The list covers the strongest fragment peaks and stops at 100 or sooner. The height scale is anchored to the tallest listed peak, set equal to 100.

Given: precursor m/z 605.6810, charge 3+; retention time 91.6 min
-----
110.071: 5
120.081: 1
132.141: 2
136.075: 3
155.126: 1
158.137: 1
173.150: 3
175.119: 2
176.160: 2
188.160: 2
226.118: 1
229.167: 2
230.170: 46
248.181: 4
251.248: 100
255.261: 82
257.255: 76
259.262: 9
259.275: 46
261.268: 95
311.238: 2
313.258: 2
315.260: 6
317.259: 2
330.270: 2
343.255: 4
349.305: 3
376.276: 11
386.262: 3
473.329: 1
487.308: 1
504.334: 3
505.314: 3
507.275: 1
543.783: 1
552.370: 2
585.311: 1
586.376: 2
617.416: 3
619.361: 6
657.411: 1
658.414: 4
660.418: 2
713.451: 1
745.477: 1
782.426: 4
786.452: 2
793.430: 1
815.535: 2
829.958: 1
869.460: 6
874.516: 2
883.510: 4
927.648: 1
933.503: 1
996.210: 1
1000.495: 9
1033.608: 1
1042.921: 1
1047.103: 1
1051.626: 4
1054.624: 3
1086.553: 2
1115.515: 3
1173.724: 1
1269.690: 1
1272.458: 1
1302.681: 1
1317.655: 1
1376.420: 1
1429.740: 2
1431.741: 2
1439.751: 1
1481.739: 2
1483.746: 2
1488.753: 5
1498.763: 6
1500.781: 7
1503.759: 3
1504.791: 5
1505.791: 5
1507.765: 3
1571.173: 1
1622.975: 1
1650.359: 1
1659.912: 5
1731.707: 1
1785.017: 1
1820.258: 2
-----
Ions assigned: 376.276: y1, 505.314: y2, 619.361: y3, 782.426: y4, 869.460: y5, 1000.495: y6, 1115.515: y7, 343.255: b1, 815.535: b3, 1033.608: b5, 1439.751: b8, 487.308: y2-H2O, 315.260: a1, 136.075: immonium Y, 230.170: tag ion
Interpretation: (tmt)-LK(tmt)DMSYNEK(tmt)
Est. probability: 90%
Modifications: a TMT 6/10/11-plex tag on the N-terminus, a TMT 6/10/11-plex tag on K2 and a TMT 6/10/11-plex tag on K9; Chemical formula: C72[13C]12H138N15[15N]3O23S; Intensity explained: 16%; Bonds covered: 8 of 8; Measured neutral mass: 1814.021 Da

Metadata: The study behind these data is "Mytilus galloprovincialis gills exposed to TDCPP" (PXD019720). This one is from Mytilus galloprovincialis. The peptides come from proteins digested with trypsin. The spectra were recorded on LTQ Orbitrap Elite.